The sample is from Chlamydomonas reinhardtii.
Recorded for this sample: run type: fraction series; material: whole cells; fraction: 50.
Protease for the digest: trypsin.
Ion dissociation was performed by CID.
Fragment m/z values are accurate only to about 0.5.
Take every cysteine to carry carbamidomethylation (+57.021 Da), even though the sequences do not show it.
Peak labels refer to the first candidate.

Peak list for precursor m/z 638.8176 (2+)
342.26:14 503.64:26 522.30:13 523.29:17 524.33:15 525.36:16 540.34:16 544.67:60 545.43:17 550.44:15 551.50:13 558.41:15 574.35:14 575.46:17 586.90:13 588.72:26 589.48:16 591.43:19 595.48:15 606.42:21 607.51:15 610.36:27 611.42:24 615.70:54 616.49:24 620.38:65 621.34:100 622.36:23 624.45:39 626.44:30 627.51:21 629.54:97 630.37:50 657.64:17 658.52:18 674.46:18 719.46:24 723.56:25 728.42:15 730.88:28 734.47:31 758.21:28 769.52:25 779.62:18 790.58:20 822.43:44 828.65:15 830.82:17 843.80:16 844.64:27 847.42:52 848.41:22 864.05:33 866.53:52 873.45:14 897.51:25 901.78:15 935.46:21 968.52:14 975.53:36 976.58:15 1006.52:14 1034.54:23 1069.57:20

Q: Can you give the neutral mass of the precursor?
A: Computed: 1275.621 Da. Method: (m/z − 1.00728) × 2.

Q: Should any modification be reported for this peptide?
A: No, none.

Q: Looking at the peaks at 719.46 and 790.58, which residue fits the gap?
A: A difference of 71.12 is observed; it matches alanine (A), residue mass 71.04.

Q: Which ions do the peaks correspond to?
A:
629.54,prec-H2O++
544.67,y10++
847.42,y7
975.53,y9
610.36,y11++
719.46,y5
848.41,y7 isotope
790.58,y6
591.43,y4
540.34,b7-H2O
976.58,y9 isotope
558.41,b7

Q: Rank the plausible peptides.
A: GMLGAGAQWMVR [almost certain, 99%]